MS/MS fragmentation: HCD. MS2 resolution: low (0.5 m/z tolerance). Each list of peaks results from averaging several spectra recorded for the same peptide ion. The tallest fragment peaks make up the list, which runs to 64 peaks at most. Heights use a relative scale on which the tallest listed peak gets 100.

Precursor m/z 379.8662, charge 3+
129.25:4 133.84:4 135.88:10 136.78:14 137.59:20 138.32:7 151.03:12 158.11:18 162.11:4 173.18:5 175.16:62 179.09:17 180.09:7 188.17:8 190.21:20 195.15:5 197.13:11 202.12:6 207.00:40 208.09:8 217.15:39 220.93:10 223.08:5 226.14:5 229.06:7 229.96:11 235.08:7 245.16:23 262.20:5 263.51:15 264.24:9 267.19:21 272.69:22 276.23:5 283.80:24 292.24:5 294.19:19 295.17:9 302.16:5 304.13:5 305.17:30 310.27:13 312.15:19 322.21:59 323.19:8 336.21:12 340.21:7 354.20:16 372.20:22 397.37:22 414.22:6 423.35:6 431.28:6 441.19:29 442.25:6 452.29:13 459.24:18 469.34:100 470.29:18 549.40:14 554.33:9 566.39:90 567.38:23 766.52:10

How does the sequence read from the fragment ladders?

The uncharged mass of the precursor at m/z 379.8662 (3+) is 1136.577 Da.

y series, C-terminal residue first, counted from water plus a proton (19.018):
y1 175.16: +156.14 = R
y2 322.21: +147.05 = F
y3 469.34: +147.13 = F
y4 566.39: +97.05 = P
y6 766.52: +200.13 = possibly A + E, or C + P, or L/I + S, or T + V
How far from the last y ion to MH+? 371.06 = an unread stretch

b ladder, read from the N-terminal end, beginning with a proton (1.007):
b? 372.20: +371.19 = an unread stretch
b? 459.24: +87.04 = S

Joining the ladders at b 459.24 and y 566.39: 112.96 = L/I

Sequence with mass gaps: [371.19]SLPFFR. L is written for L/I.

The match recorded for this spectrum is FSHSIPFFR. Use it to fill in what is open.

- FSH: calculated 371.159, observed 371.19
Total: 1136.577 Da calculated, 1136.577 Da from the precursor.

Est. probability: 99%
Fragment ions: {"469.34": "y3", "566.39": "y4", "175.16": "y1", "322.21": "y2", "207.00": "a2", "217.15": "b2-H2O", "305.17": "y2-NH3", "441.19": "b4-H2O", "283.80": "y4 2+", "567.38": "y4 M+1", "372.20": "b3", "470.29": "y3 M+1", "158.11": "y1-NH3", "459.24": "b4", "354.20": "b3-H2O", "452.29": "y7 2+ or y3-NH3", "766.52": "y6", "554.33": "b5-H2O", "340.21": "y5 2+", "442.25": "b4-H2O M+1"}